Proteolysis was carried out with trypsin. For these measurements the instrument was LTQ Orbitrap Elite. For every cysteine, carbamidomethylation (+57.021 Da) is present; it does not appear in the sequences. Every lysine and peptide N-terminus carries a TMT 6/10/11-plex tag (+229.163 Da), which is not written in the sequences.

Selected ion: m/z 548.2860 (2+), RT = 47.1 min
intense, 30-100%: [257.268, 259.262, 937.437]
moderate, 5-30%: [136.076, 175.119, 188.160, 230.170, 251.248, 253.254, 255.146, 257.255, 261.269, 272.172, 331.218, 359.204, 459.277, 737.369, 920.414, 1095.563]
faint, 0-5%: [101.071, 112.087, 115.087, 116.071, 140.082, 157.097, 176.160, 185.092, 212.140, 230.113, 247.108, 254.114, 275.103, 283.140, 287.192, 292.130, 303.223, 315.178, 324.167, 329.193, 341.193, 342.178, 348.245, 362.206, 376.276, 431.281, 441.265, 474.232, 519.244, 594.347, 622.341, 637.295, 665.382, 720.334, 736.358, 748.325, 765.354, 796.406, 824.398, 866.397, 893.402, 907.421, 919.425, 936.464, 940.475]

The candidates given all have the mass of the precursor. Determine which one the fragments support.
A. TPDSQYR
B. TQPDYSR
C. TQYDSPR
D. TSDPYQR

Choose C, TQYDSPR. b and y ion matches: 3 for A, 5 for B, 11 for C and 3 for D.

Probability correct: 99%
Annotated peaks: 101.071 = imm Q | 112.087 = imm R-NH3 | 136.076 = imm Y | 175.119 = y(1) | 230.170 = intact tag | 255.146 = y(2)-NH3 | 272.172 = y(2) | 303.223 = a(1) | 331.218 = b(1) | 341.193 = y(3)-H2O | 342.178 = y(3)-NH3 | 359.204 = y(3) | 431.281 = a(2) | 441.265 = b(2)-H2O | 459.277 = b(2) | 474.232 = y(4) | 594.347 = a(3) | 622.341 = b(3) | 637.295 = y(5) | 720.334 = b(4)-NH3 | 737.369 = b(4) | 748.325 = y(6)-NH3 | 765.354 = y(6) | 796.406 = a(5) | 824.398 = b(5) | 1095.563 = prec